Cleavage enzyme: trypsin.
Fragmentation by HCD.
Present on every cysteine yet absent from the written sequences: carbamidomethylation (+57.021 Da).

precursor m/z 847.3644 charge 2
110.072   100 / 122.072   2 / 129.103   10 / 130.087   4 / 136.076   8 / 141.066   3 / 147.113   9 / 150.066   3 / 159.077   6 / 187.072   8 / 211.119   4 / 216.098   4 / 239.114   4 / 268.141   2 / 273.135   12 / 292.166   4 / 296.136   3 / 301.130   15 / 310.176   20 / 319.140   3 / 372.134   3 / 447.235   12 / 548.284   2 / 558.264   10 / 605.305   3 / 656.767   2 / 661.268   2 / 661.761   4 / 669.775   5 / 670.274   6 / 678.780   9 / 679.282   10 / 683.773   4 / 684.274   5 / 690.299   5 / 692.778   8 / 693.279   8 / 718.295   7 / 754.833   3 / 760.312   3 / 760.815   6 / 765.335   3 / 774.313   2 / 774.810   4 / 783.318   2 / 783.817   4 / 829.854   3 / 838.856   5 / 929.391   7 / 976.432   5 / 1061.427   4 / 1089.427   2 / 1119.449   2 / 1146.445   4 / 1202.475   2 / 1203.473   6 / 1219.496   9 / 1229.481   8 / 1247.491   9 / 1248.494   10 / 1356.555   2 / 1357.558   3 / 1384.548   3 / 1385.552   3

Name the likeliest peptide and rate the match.
GESQRCPNCGTHYK
Match confidence: confident

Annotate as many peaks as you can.
110.072 -> imm(H), 310.176 -> y2, 301.130 -> int(HY), 447.235 -> y3, 273.135 -> int(HY-CO), 129.103 -> y1-H2O, 558.264 -> b5, 1248.494 -> b11 isotope, 1247.491 -> b11, 147.113 -> y1, 1219.496 -> a11, 693.279 -> b12++ isotope, 692.778 -> b12++, 1229.481 -> b11-H2O, 136.076 -> imm(Y), 187.072 -> b2, 718.295 -> b6, 929.391 -> b8, 159.077 -> a2, 684.274 -> b12-H2O++ isotope, 838.856 -> prec-NH3++, 690.299 -> a6, 976.432 -> y8, 292.166 -> y2-H2O, 130.087 -> y1-NH3, 216.098 -> int(SQ), 1061.427 -> a9, 1146.445 -> b10, 683.773 -> b12-H2O++, 211.119 -> int(TH-CO), 239.114 -> int(TH), 1385.552 -> b12 isotope, 765.335 -> y6, 1384.548 -> b12, 296.136 -> int(GTH), 1357.558 -> a12 isotope, 605.305 -> y5, 372.134 -> int(CPN), 548.284 -> y4, 1089.427 -> b9, 1356.555 -> a12, 774.313 -> b13++

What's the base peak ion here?
The peak at m/z 110.072 comes from imm(H), that is, the immonium ion of histidine.